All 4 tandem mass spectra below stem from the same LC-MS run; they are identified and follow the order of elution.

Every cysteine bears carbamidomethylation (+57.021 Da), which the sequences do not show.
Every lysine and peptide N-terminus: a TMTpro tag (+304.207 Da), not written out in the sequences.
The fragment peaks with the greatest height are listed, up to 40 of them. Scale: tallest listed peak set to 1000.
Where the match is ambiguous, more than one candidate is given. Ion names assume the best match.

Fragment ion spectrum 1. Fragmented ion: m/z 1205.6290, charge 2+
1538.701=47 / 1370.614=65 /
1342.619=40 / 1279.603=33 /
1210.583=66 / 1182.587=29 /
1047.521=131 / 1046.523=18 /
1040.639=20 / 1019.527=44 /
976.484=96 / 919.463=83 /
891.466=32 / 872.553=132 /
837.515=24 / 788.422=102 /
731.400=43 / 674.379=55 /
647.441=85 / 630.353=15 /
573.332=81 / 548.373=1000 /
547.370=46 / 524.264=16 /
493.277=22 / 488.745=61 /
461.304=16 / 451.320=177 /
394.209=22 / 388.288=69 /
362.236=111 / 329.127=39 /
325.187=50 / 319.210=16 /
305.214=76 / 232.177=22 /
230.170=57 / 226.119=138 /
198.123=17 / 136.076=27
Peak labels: 451.320 = y_1 +K | 548.373 = y_2 +P | 647.441 = y_3 +V | 872.553 = y_5 +PQ | 1040.639 = y_7 +PA | 362.236 = b_1 +G | 573.332 = b_3 +PN | 674.379 = b_4 +T | 731.400 = b_5 +G | 788.422 = b_6 +G | 919.463 = b_7 +M | 976.484 = b_8 +G | 1047.521 = b_9 +A | 1210.583 = b_10 +Y | 1370.614 = b_11 +C | 1538.701 = b_13 +PA | 891.466 = a_7 | 1019.527 = a_9 | 1182.587 = a_10 | 1342.619 = a_11 | 198.123 = int. PQ-CO | 226.119 = int. PQ | 325.187 = int. PQV | 329.127 = int. CPA | 394.209 = int. PAPQ | 493.277 = int. PAPQV | 136.076 = Y immonium | 305.214 = intact tag
Possible peptides:
#1 GPNTGGMGAYCPAPQVPK - firm, 99%
Modified residues: only the fixed ones
Molecular formula: C93[13C]14H170N24[15N]4O30S2
Backbone bonds with an ion: 14 of 17
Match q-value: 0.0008
Neutral mass: 2409.243 Da

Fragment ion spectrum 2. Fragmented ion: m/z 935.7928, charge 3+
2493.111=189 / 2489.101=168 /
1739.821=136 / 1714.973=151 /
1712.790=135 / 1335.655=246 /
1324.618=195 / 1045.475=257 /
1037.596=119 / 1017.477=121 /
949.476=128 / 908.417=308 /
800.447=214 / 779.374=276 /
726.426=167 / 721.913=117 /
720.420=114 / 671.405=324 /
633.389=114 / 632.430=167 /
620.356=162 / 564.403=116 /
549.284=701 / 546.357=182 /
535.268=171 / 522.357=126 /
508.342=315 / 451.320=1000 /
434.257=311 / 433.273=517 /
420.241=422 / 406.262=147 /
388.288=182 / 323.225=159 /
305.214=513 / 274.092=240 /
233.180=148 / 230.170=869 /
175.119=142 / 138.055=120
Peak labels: 451.320 = y_1 +K | 508.342 = y_2 +G | 671.405 = y_3 +Y | 800.447 = y_4 +E | 949.476 = y_12^2 | 434.257 = b_1 +E | 549.284 = b_2 +D | 779.374 = b_4 +TE | 908.417 = b_5 +E | 1045.475 = b_6 +H | 1712.790 = b_11-NH3 | 406.262 = a_1 | 1017.477 = a_6 | 305.214 = intact tag
Possible peptides:
#1 EDTEEHHLRDYFEEYGK - firm, 99%
Modified residues: only the fixed ones
Molecular formula: C112[13C]14H183N27[15N]4O41
Backbone bonds with an ion: 9 of 16
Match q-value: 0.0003
Neutral mass: 2804.357 Da

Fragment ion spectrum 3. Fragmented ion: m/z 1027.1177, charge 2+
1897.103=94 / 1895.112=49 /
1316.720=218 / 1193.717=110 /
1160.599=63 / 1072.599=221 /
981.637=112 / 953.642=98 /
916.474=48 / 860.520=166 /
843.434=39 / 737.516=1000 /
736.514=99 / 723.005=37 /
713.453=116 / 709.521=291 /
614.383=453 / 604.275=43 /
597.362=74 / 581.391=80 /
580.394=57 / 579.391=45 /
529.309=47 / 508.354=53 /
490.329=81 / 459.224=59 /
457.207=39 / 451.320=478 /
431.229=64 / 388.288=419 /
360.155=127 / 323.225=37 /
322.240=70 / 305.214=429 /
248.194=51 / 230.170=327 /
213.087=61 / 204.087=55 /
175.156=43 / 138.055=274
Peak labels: 451.320 = y_1 +K | 614.383 = y_2 +Y | 713.453 = y_3 +V | 860.520 = y_4 +F | 1072.599 = y_6 +PD | 1316.720 = y_8 +PF | 737.516 = b_1 +K | 981.637 = b_3 +PF | 1193.717 = b_5 +PD | 597.362 = b_5^2 | 709.521 = a_1 | 953.642 = a_3 | 213.087 = int. PD | 360.155 = int. FPD | 457.207 = int. PFPD | 459.224 = int. PDFV | 604.275 = int. PFPDF | 305.214 = intact tag
Possible peptides:
#1 KPFPDFVYK - firm, 99%
Modified residues: only the fixed ones
Molecular formula: C82[13C]21H156N14[15N]6O22
Backbone bonds with an ion: 6 of 8
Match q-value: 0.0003
Neutral mass: 2052.221 Da

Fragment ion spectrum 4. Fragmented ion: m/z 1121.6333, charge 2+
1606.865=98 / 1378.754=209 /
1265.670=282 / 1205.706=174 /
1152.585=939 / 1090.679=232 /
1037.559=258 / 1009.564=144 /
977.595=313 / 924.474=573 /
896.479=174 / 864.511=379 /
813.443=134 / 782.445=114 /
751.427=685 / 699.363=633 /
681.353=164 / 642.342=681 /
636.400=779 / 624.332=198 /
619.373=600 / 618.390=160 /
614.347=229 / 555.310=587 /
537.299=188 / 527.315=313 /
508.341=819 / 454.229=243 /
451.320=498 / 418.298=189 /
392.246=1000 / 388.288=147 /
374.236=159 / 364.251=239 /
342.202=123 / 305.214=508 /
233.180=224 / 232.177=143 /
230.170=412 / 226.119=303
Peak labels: 451.320 = y_1 +K | 508.341 = y_2 +G | 636.400 = y_3 +Q | 751.427 = y_4 +D | 864.511 = y_5 +I | 977.595 = y_6 +L | 1090.679 = y_7 +I | 1205.706 = y_8 +D | 392.246 = b_1 +S | 555.310 = b_2 +Y | 642.342 = b_3 +S | 699.363 = b_4 +G | 924.474 = b_6 +PQ | 1037.559 = b_7 +I | 1152.585 = b_8 +D | 1265.670 = b_9 +I | 1378.754 = b_10 +L | 1606.865 = b_12 +ID | 618.390 = y_3-H2O | 619.373 = y_3-NH3 | 537.299 = b_2-H2O | 624.332 = b_3-H2O | 681.353 = b_4-H2O | 364.251 = a_1 | 527.315 = a_2 | 614.347 = a_3 | 896.479 = a_6 | 1009.564 = a_7 | 226.119 = int. PQ | 342.202 = int. IDI | 454.229 = int. PQID | 305.214 = intact tag
Possible peptides:
#1 SYSGPQIDILIDQGK - firm, 99%
Modified residues: only the fixed ones
Molecular formula: C88[13C]14H166N20[15N]4O31
Backbone bonds with an ion: 13 of 14
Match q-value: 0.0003
Neutral mass: 2241.252 Da

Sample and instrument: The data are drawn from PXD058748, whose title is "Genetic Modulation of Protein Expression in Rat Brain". The sample analysed here came from Rattus norvegicus. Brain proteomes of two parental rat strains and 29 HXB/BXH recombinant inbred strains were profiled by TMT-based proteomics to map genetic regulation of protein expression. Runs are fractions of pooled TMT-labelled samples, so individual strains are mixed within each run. enzyme=trypsin. Acquisition: HCD on Orbitrap Fusion.